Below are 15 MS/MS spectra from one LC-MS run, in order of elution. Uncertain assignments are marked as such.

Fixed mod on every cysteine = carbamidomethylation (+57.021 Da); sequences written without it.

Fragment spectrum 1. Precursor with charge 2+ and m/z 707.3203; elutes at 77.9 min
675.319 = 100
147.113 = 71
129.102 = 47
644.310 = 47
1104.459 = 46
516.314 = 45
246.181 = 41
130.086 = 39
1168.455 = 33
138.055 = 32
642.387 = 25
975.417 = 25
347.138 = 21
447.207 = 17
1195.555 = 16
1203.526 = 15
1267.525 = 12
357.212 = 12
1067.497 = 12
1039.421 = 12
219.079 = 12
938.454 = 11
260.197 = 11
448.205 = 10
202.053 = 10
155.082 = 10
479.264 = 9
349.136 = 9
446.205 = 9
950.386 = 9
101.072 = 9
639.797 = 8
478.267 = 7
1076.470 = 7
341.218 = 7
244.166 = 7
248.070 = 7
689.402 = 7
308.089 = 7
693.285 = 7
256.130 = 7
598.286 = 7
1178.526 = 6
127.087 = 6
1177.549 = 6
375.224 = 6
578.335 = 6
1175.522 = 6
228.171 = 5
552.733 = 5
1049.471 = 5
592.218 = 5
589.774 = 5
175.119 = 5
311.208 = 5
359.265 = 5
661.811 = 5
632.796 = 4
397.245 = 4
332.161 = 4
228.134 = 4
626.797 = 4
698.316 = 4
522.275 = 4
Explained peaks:
147.113: y1 +K
246.181: y2 +V
375.224: y3 +E
938.454: y7
1067.497: y8 +E
1195.555: y9 +Q
598.286: y9^2
219.079: b2 +AM(ox)
347.138: b3 +Q
1039.421: b8
1168.455: b9 +E
1267.525: b10 +V
129.102: y1-H2O
130.086: y1-NH3
228.171: y2-H2O
357.212: y3-H2O
1177.549: y9-H2O
1178.526: y9-NH3
589.774: y9-NH3^2
155.082: b2-CH4SO
975.417: b8-CH4SO
1104.459: b9-CH4SO
1203.526: b10-CH4SO
675.319: precursor-CH4SO^2
698.316: precursor-H2O^2
101.072: imm(Q)
Match: AM(ox)QEYREDEVK
Probability correct: 0.99
Close rivals: n/a
Formula: C58H92N16O23S | Precursor error: +1.3 ppm | Matched intensity: 60% | Observed mass: 1412.626 Da

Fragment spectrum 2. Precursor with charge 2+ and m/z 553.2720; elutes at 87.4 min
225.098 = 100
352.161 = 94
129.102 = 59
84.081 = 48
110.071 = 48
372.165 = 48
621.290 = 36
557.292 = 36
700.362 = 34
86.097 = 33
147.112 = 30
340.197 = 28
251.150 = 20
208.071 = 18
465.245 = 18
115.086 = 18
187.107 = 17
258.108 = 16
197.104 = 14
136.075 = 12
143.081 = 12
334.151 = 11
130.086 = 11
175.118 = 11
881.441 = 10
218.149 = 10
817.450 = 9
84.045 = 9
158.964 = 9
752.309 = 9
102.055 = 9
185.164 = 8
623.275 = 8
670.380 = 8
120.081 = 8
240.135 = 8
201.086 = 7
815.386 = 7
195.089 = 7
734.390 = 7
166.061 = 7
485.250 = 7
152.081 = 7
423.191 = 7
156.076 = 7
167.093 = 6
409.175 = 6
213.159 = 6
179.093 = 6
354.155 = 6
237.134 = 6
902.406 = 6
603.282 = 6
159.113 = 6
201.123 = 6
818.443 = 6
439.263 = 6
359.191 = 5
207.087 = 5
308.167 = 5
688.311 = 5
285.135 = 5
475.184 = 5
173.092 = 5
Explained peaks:
147.112: y1 +K
423.191: y3 +M(ox)E
621.290: y5 +PT
881.441: y7 +FI
225.098: b2 +SH
372.165: b3 +F
485.250: b4 +I
129.102: y1-H2O
130.086: y1-NH3
359.191: y3-CH4SO
557.292: y5-CH4SO
603.282: y5-H2O
670.380: y6-CH4SO
817.450: y7-CH4SO
207.087: b2-H2O
354.155: b3-H2O
197.104: a2
475.184: PTM(ox)E internal
84.045: imm(E-H2O)
84.081: imm(K-NH3)
86.097: imm(L/I)
102.055: imm(E)
110.071: imm(H)
120.081: imm(F)
Match: SHFIPTM(ox)EK
Probability correct: 0.99
Close rivals: n/a
Formula: C49H76N12O15S | Precursor error: +1.9 ppm | Matched intensity: 53% | Observed mass: 1104.529 Da

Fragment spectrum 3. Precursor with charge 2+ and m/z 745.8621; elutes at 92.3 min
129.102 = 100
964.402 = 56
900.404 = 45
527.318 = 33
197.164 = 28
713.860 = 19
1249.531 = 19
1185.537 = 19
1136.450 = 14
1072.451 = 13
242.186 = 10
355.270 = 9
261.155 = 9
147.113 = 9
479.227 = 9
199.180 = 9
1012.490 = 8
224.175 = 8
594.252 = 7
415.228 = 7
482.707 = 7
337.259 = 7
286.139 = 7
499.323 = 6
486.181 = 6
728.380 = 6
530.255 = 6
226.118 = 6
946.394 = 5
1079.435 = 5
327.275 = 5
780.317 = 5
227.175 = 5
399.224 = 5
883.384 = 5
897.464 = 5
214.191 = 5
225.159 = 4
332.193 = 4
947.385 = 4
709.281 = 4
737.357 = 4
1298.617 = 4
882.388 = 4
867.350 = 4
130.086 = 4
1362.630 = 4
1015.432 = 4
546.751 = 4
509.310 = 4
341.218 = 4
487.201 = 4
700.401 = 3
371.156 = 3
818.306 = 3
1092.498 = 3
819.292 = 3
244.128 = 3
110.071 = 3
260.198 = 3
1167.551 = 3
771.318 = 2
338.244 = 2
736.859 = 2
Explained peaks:
147.113: y1 +K
261.155: y2 +N
332.193: y3 +A
479.227: y4 +M(ox)
594.252: y5 +D
709.281: y6 +D
780.317: y7 +A
867.350: y8 +S
964.402: y9 +P
482.707: y9^2
1079.435: y10 +D
1136.450: y11 +G
1249.531: y12 +L
1362.630: y13 +I
242.186: b2 +KI
355.270: b3 +L
527.318: b5 +GD
897.464: b9
1012.490: b10 +D
129.102: y1-H2O
130.086: y1-NH3
244.128: y2-NH3
415.228: y4-CH4SO
530.255: y5-CH4SO
900.404: y9-CH4SO
946.394: y9-H2O
947.385: y9-NH3
1015.432: y10-CH4SO
1072.451: y11-CH4SO
1185.537: y12-CH4SO
1298.617: y13-CH4SO
224.175: b2-H2O
225.159: b2-NH3
337.259: b3-H2O
338.244: b3-NH3
509.310: b5-H2O
214.191: a2
327.275: a3
499.323: a5
713.860: precursor-CH4SO^2
736.859: precursor-H2O^2
199.180: IL-CO internal
227.175: IL internal
286.139: LGD internal
371.156: DPSA internal
399.224: ILGD internal
486.181: PSADD internal
737.357: precursor-H2O^2 M+1
Match: KILGDPSADDM(ox)ANK
Probability correct: 0.99
Close rivals: n/a
Formula: C61H103N17O24S | Precursor error: +0.9 ppm | Matched intensity: 87% | Observed mass: 1489.710 Da

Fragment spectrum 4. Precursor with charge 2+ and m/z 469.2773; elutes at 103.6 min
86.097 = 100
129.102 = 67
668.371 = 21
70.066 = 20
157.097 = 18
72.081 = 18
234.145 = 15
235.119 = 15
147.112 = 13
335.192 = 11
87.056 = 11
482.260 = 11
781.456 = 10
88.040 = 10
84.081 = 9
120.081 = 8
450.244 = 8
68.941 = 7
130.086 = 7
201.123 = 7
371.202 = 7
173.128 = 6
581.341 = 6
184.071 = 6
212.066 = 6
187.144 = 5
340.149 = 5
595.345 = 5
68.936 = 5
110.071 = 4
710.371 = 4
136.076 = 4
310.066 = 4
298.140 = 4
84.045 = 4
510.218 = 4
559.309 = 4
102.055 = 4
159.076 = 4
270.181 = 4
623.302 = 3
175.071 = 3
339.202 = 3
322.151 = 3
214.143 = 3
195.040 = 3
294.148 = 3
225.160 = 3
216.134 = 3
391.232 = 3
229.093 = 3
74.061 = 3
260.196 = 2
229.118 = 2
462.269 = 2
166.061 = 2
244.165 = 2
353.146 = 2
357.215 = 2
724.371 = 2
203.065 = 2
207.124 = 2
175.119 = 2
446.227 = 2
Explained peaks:
147.112: y1 +K
234.145: y2 +S
371.202: y3 +H
581.341: y5 +LP
668.371: y6 +S
781.456: y7 +L
391.232: y7^2
157.097: b2 +GV
270.181: b3 +L
357.215: b4 +S
130.086: y1-NH3
216.134: y2-H2O
450.244: y4-H2O
339.202: b4-H2O
129.102: a2
173.128: LS-CO internal
201.123: LS internal
207.124: PH-CO internal
235.119: PH internal
322.151: PHS internal
70.066: imm(P)
72.081: imm(V)
84.081: imm(K-NH3)
86.097: imm(L/I)
110.071: imm(H)
Match: GVLSLPHSK
Probability correct: 0.99
Close rivals: n/a
Formula: C42H72N12O12 | Precursor error: +0.8 ppm | Matched intensity: 68% | Observed mass: 936.540 Da
Likely interfering peptide: NNDLFTSK [z=2] - b2 229.093, y3 335.192, y4 482.260, y5 595.345, y6 710.371

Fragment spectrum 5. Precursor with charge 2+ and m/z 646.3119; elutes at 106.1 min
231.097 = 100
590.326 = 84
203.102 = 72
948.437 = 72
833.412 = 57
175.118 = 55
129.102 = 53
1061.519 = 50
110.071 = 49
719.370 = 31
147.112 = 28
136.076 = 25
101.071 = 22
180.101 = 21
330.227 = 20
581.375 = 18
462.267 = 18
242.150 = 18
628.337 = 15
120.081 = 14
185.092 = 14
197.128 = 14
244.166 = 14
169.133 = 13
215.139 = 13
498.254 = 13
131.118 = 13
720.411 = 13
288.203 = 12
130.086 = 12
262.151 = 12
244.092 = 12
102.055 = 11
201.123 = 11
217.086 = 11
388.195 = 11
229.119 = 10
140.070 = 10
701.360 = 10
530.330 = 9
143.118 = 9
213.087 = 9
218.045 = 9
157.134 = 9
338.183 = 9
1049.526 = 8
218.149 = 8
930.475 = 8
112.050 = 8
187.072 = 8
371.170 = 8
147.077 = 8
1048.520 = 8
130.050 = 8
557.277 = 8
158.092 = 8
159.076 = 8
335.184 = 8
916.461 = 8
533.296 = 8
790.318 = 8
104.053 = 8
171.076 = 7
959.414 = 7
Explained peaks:
175.118: y1 +R
262.151: y2 +S
462.267: y4 +SI
590.326: y6 +GA
719.370: y7 +E
833.412: y8 +N
948.437: y9 +D
1061.519: y10 +I
231.097: b2 +TE
158.092: y1-NH3
701.360: y7-H2O
213.087: b2-H2O
203.102: a2
159.076: AS internal
187.072: EG internal
201.123: SI internal
229.119: ID internal
244.092: NE internal
102.055: imm(E)
Match: TEIDNEGASISR
Probability correct: 0.99
Close rivals: n/a
Formula: C51H86N16O23 | Precursor error: +3.2 ppm | Matched intensity: 51% | Observed mass: 1290.609 Da

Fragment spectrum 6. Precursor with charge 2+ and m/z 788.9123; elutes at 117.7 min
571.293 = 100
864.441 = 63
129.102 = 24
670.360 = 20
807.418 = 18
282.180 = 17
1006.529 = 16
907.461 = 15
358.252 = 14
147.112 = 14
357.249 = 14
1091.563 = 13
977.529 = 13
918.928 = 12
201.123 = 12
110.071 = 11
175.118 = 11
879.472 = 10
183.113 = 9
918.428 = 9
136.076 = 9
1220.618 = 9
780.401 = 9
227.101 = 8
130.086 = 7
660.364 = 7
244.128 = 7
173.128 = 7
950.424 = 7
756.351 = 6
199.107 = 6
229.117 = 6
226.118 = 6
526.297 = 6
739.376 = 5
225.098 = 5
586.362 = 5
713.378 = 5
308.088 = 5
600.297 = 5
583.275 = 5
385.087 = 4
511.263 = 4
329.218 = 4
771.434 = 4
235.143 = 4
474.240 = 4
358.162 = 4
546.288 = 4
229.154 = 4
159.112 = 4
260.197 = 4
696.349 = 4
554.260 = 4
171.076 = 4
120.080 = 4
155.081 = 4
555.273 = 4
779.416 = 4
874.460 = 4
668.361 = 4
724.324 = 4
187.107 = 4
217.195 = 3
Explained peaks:
175.118: y1 +R
474.240: y5
571.293: y6 +P
670.360: y7 +V
807.418: y8 +H
864.441: y9 +G
977.529: y10 +I
1091.563: y11 +N
546.288: y11^2
1220.618: y12 +E
739.376: y15^2 +GSL
244.128: b3 +VGS
600.297: b6 +LEN
713.378: b7 +I
907.461: b9 +GH
1006.529: b10 +V
226.118: b3-H2O
583.275: b6-NH3
696.349: b7-NH3
129.102: a2
780.401: precursor-NH3^2
155.081: PG internal
173.128: SL-CO internal
183.113: SL-H2O internal
201.123: SL internal
110.071: imm(H)
Match: VGSLENIGHVPGGGQR
Probability correct: 0.99
Close rivals: n/a
Formula: C66H109N23O22 | Precursor error: -1.1 ppm | Matched intensity: 63% | Observed mass: 1575.810 Da

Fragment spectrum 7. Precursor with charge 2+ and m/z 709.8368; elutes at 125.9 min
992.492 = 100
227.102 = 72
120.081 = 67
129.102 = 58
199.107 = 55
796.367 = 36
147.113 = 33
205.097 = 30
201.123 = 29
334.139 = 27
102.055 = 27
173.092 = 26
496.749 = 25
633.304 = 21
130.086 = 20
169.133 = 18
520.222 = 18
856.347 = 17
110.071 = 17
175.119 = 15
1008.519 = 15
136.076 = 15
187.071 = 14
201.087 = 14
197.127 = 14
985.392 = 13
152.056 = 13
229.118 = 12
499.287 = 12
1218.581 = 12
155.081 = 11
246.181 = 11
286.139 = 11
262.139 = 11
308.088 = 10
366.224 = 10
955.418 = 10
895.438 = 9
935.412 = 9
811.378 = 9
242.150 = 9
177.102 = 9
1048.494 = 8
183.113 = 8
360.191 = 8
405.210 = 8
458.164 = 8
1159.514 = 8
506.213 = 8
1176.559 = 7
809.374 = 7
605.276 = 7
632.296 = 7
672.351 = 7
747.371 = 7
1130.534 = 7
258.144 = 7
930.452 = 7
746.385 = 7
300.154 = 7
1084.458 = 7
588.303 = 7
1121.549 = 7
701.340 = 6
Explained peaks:
147.113: y1 +K
520.222: y4 +DEE
633.304: y5 +I
796.367: y6 +Y
895.438: y7 +V
992.492: y8 +P
496.749: y8^2
1121.549: y9 +E
1218.581: y10 +P
201.087: b2 +AE
129.102: y1-H2O
130.086: y1-NH3
258.144: y2-H2O
173.092: a2
360.191: PVY internal
588.303: PVYID internal
102.055: imm(E)
136.076: imm(Y)
Match: AEPEPVYIDEEK
Probability correct: 0.99
Close rivals: n/a
Formula: C63H95N13O24 | Precursor error: -1.6 ppm | Matched intensity: 39% | Observed mass: 1417.659 Da

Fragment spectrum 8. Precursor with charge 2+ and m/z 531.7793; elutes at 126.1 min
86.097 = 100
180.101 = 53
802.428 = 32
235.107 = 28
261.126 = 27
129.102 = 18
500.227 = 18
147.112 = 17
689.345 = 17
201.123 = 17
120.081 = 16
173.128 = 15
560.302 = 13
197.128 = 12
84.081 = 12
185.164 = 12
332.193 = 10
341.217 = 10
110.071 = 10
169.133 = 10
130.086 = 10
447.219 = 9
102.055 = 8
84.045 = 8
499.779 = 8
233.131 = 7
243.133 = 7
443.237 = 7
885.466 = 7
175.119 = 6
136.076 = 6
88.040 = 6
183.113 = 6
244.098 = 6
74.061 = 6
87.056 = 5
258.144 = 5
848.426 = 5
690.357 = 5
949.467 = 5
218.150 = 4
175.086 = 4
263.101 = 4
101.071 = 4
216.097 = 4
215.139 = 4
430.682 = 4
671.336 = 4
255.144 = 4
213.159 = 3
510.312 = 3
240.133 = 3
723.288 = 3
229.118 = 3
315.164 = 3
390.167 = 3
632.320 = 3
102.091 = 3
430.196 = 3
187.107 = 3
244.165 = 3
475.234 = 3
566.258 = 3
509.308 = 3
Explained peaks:
147.112: y1 +K
218.150: y2 +A
332.193: y3 +N
447.219: y4 +D
560.302: y5 +I
689.345: y6 +E
802.428: y7 +L
949.467: y8 +M(ox)
475.234: y8^2
261.126: b2 +IM(ox)
129.102: y1-H2O
130.086: y1-NH3
201.123: y2-NH3
315.164: y3-NH3
430.196: y4-NH3
671.336: y6-H2O
885.466: y8-CH4SO
443.237: y8-CH4SO^2
197.128: b2-CH4SO
233.131: a2
499.779: precursor-CH4SO^2
215.139: LE-CO internal
229.118: ID internal
243.133: LE internal
390.167: M(ox)LE internal
84.045: imm(E-H2O)
84.081: imm(K-NH3)
86.097: imm(L/I)
87.056: imm(N)
88.040: imm(D)
102.055: imm(E)
Match: IM(ox)LEIDNAK
Probability correct: 0.99
Close rivals: n/a
Formula: C45H79N11O16S | Precursor error: +1.3 ppm | Matched intensity: 59% | Observed mass: 1061.544 Da

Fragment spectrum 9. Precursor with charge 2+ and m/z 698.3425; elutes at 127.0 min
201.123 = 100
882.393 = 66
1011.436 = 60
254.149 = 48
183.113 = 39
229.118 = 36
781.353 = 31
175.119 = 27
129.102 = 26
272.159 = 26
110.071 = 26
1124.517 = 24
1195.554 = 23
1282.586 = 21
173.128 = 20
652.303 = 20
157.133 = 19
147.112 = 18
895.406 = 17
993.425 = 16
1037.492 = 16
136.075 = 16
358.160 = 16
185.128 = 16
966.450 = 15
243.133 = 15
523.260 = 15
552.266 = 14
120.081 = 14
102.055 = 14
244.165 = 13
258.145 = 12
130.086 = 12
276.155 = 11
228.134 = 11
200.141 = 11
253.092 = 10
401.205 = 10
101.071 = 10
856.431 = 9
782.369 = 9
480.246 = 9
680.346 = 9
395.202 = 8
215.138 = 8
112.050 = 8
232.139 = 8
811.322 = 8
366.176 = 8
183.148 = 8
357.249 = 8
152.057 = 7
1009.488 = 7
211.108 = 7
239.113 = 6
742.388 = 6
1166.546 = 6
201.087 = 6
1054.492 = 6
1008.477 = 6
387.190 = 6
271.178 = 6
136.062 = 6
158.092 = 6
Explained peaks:
175.119: y1 +R
232.139: y2 +G
395.202: y3 +Y
523.260: y4 +Q
652.303: y5 +E
882.393: y7 +TE
1011.436: y8 +E
1124.517: y9 +L
1195.554: y10 +A
1282.586: y11 +S
201.123: b2 +IS
272.159: b3 +A
158.092: y1-NH3
993.425: y8-H2O
183.113: b2-H2O
254.149: b3-H2O
173.128: a2
244.165: a3
157.133: AL-CO internal
185.128: AL internal
215.138: LE-CO internal
243.133: LE internal
401.205: SALE internal
101.071: imm(Q)
102.055: imm(E)
136.075: imm(Y)
Match: ISALETEEQYGR
Probability correct: 0.99
Close rivals: n/a
Formula: C59H94N16O23 | Precursor error: +1.9 ppm | Matched intensity: 59% | Observed mass: 1394.670 Da
Likely interfering peptide: DLEAANTQFEEK [z=2] - y1 147.112, b2 229.118, y2 276.155, b3 358.160, y4 552.266, y7 895.406, y8 966.450, y9 1037.492

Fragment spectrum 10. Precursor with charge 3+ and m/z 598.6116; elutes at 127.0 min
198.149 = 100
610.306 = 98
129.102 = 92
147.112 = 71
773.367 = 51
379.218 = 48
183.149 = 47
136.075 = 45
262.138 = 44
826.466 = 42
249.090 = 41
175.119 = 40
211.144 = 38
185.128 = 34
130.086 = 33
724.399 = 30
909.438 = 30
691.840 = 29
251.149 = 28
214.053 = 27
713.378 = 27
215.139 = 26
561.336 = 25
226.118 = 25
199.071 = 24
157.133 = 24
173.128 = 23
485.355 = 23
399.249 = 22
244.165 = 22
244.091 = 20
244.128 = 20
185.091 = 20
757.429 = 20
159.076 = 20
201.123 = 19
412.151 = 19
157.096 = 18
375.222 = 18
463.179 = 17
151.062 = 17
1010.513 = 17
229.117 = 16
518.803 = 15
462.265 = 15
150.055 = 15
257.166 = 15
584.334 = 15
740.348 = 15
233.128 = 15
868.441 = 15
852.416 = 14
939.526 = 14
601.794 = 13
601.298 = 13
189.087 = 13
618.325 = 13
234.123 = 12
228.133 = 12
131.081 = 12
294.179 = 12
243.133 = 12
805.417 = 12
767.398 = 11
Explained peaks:
175.119: y1 +R
757.429: y6
379.218: y6^2
610.306: y10^2
691.840: y11^2 +Y
773.367: y12^2 +Y
249.090: b2 +TM(ox)
412.151: b3 +Y
601.298: y10-H2O^2
601.794: y10-NH3^2
185.091: b2-CH4SO
463.179: PYSD internal
136.075: imm(Y)
Match: TM(ox)YYPYSDSPELRR
Probability correct: 0.90
Close rivals: n/a
Formula: C79H116N20O26S | Precursor error: +2.2 ppm | Matched intensity: 26% | Observed mass: 1792.813 Da

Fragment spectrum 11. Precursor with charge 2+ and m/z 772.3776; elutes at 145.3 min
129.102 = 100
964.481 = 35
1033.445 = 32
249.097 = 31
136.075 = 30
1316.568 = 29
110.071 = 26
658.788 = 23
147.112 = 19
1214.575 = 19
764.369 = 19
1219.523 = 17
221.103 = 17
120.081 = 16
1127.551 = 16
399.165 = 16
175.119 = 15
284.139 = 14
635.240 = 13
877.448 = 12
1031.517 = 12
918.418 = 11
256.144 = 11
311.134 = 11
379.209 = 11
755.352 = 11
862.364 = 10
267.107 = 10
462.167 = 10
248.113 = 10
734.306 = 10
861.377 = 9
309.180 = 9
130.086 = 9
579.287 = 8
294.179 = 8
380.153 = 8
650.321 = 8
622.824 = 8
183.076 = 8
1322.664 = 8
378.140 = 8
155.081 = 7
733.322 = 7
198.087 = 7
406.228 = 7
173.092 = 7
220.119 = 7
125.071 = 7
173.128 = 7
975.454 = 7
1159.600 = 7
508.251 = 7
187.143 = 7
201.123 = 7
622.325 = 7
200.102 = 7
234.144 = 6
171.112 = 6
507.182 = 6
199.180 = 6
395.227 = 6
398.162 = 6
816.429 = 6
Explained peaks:
147.112: y1 +K
234.144: y2 +S
406.228: y4 +TA
755.352: y7 +SFD
918.418: y8 +Y
1033.445: y9 +D
1219.523: y10 +W
1316.568: y11 +P
658.788: y11^2
129.102: y1-H2O
130.086: y1-NH3
399.165: PWD internal
120.081: imm(F)
136.075: imm(Y)
Match: VKPWDYSFDTASK
Probability correct: 0.99
Close rivals: n/a
Formula: C72H102N16O22 | Precursor error: +3.4 ppm | Matched intensity: 38% | Observed mass: 1542.741 Da
Likely interfering peptide: EAQSYSLNAAEGFR [z=2] - y1 175.119, y3 379.209, y4 508.251, y5 579.287, y6 650.321, y7 764.369, y8 877.448, y9 964.481, y10 1127.551, y11 1214.575

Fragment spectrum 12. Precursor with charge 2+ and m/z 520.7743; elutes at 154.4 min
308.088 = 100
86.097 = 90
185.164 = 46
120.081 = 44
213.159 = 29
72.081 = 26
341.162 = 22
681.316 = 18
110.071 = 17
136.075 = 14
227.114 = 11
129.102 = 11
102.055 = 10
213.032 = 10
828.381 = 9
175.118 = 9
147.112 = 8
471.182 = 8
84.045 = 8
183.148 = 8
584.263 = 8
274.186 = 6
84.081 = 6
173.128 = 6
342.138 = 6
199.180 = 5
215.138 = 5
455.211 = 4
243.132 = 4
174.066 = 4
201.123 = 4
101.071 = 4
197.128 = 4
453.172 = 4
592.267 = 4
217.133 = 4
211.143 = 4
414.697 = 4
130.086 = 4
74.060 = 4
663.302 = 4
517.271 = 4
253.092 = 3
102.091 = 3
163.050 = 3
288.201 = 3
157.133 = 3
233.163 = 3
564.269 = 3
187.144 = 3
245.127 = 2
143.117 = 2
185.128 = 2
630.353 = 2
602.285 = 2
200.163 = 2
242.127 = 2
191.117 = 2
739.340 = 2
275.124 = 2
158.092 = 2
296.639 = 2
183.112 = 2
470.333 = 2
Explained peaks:
227.114: y2 +HA
342.138: y3 +D
471.182: y4 +E
584.263: y5 +I
681.316: y6 +P
341.162: y6^2
828.381: y7 +F
414.697: y7^2
213.159: b2 +LV
453.172: y4-H2O
663.302: y6-H2O
185.164: a2
183.148: PI-CO internal
211.143: PI internal
215.138: IE-CO internal
217.133: FP-CO internal
243.132: IE internal
245.127: FP internal
253.092: DH internal
455.211: PIED internal
592.267: PIEDH internal
72.081: imm(V)
84.045: imm(E-H2O)
86.097: imm(L/I)
102.055: imm(E)
110.071: imm(H)
120.081: imm(F)
Match: LVFPIEDHA
Probability correct: 0.99
Close rivals: n/a
Formula: C49H73N11O14 | Precursor error: +0.2 ppm | Matched intensity: 61% | Observed mass: 1039.534 Da

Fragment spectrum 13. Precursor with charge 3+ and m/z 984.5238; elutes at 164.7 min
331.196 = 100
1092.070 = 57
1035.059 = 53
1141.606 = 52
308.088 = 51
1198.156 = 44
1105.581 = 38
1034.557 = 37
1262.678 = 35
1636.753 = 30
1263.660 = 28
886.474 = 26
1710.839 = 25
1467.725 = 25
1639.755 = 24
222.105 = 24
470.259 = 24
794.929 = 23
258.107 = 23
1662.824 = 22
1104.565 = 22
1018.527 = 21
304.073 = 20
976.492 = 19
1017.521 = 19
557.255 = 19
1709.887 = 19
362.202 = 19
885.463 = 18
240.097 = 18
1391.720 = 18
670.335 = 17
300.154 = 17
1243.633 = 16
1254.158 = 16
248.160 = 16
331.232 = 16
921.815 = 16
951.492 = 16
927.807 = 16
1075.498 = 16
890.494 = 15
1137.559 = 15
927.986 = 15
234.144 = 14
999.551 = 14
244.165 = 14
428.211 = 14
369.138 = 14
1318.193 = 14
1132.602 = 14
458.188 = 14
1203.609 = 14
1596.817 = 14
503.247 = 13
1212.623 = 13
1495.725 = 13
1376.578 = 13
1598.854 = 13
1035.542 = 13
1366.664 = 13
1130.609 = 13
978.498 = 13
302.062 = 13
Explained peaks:
248.160: y2 +TK
362.202: y3 +N
890.494: y8
1105.581: y10 +SQ
1034.557: y19^2
1092.070: y20^2 +D
1141.606: y21^2 +V
1198.156: y22^2 +L
1262.678: y23^2 +E
951.492: y26^3 +AEQ
300.154: b3 +VAE
428.211: b4 +Q
557.255: b5 +E
670.335: b6 +L
1596.817: b15
1709.887: b16 +L
1132.602: y21-H2O^2
1254.158: y23-NH3^2
1318.193: y24-NH3^2
458.188: AEQE internal
470.259: QELV internal
1035.059: y19^2 M+1
Match: VAEQELVDASERVGLLHSQNTSLINTK
Probability correct: 0.45
Close rivals: VAEQELVDASERVGLLHSQNTSLLNTK 0.45
The I/L forms fit the peaks equally well.
Observed mass: 2950.550 Da

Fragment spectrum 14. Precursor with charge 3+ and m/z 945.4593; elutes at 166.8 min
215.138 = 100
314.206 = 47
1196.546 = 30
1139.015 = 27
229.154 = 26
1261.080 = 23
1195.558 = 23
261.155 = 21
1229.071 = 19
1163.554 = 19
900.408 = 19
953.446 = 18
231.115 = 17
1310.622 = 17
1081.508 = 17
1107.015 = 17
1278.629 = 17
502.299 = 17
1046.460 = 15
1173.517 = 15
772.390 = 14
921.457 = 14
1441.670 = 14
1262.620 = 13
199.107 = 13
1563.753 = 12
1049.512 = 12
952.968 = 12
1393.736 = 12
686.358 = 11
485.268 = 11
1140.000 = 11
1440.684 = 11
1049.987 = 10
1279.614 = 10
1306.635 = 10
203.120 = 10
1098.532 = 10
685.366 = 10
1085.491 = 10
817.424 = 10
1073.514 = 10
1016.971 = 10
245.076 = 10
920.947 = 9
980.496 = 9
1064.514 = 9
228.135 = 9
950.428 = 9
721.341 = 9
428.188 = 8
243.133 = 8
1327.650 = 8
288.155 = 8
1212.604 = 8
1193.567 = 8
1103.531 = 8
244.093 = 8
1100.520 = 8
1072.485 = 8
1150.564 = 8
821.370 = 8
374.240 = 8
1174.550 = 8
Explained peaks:
261.155: y2 +NK
374.240: y3 +I
502.299: y4 +Q
821.370: y7 +GM(ox)D
950.428: y8 +E
1016.971: y17^2
1081.508: y18^2 +E
1139.015: y19^2 +D
1195.558: y20^2 +L
1261.080: y21^2 +M
1310.622: y22^2 +V
215.138: b2 +TL
314.206: b3 +V
485.268: y4-NH3
1174.550: y10-H2O
1072.485: y18-H2O^2
1107.015: y19-CH4SO^2
1163.554: y20-CH4SO^2
1100.520: b19-H2O^2
203.120: VM-CO internal
228.135: IN internal
231.115: VM internal
243.133: LE internal
244.093: DQ internal
245.076: DE internal
Match: TLVMLDEQGEQLERIEEGM(ox)DQINK
Probability correct: 0.99
Close rivals: n/a
Formula: C117H196N32O45S2 | Precursor error: +3.1 ppm | Matched intensity: 49% | Observed mass: 2833.356 Da

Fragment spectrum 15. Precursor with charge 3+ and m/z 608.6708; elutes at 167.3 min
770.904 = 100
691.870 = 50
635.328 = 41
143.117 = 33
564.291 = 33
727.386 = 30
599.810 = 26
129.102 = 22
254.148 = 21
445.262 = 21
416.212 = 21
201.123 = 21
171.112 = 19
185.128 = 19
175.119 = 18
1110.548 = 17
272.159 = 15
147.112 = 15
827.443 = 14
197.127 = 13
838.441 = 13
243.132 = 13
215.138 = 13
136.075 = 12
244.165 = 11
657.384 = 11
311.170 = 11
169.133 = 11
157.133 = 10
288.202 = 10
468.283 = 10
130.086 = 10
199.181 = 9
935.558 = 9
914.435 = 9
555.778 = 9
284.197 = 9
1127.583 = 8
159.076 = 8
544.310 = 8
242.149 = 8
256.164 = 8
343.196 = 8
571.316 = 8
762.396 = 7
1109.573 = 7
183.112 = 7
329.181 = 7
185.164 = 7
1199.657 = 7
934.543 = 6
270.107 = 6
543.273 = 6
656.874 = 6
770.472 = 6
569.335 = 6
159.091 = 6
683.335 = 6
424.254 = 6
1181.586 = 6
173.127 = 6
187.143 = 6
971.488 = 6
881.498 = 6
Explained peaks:
175.119: y1 +R
445.262: y3 +RN
1127.583: y9
564.291: y9^2
599.810: y10^2 +A
635.328: y11^2 +A
691.870: y12^2 +L
727.386: y13^2 +A
770.904: y14^2 +S
827.443: y15^2 +I
171.112: b2 +GL
284.197: b3 +I
914.435: y7-NH3
1109.573: y9-H2O
1110.548: y9-NH3
555.778: y9-NH3^2
1181.586: y10-NH3
762.396: y14-NH3^2
424.254: b5-H2O
143.117: a2
157.133: AL-CO internal
159.076: SA internal
169.133: PV-CO internal
173.127: IS-CO internal
183.112: IS-H2O internal
185.128: AL internal
197.127: PV internal
201.123: IS internal
215.138: LE-CO internal
243.132: LE internal
254.148: ISA-H2O internal
256.164: ALA internal
272.159: ISA internal
343.196: SALA internal
Match: GLISALAAPVLEEDRNR
Probability correct: 0.99
Close rivals: n/a
Formula: C78H134N24O26 | Precursor error: +0.3 ppm | Matched intensity: 70% | Observed mass: 1822.991 Da

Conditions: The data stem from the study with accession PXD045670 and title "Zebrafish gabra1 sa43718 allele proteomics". Species of origin: Danio rerio. Experimental condition: material: whole brain homogenate. Proteins were proteolysed with trypsin. Instrument for these spectra: Q Exactive.